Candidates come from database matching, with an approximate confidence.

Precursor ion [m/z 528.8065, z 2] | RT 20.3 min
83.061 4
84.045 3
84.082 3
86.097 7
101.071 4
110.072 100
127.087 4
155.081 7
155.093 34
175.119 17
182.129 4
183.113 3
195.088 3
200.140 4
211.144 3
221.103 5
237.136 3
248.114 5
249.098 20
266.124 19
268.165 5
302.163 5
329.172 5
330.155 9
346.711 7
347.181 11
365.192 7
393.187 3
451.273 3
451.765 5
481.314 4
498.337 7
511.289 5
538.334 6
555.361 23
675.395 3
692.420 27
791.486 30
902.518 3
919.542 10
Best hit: HQVHGPLLR, 0.99
Modified residues: none; Chemical formula: C47H77N17O11; Calculated mass: 1055.5988 Da; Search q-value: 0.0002; Protein match: Basement membrane-specific heparan sulfate proteoglycan core protein (HSPG2, P98160); Position in protein: 2871-2879; Species: Homo sapiens; Observed mass: 1055.598 Da; Residues the ladder does not order: P6-L8
What each peak is:
  175.119 y1 +R
  498.337 y4 +PLL
  555.361 y5 +G
  692.420 y6 +H
  346.711 y6^2
  791.486 y7 +V
  919.542 y8 +Q
  266.124 b2 +HQ
  365.192 b3 +V
  481.314 y4-NH3
  538.334 y5-NH3
  675.395 y6-NH3
  902.518 y8-NH3
  451.765 y8-NH3^2
  248.114 b2-H2O
  249.098 b2-NH3
  347.181 b3-H2O
  127.087 internal-GP-CO
  155.081 internal-GP
  195.088 internal-HG
  211.144 internal-PL
  237.136 internal-VH
  268.165 internal-GPL
  84.045 Q-NH3 immonium
  86.097 L/I immonium
  101.071 Q immonium
  110.072 H immonium

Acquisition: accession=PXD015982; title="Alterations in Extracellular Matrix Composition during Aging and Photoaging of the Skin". Derived from Homo sapiens. The protease here was trypsin. The measurements were made on LTQ Orbitrap Velos.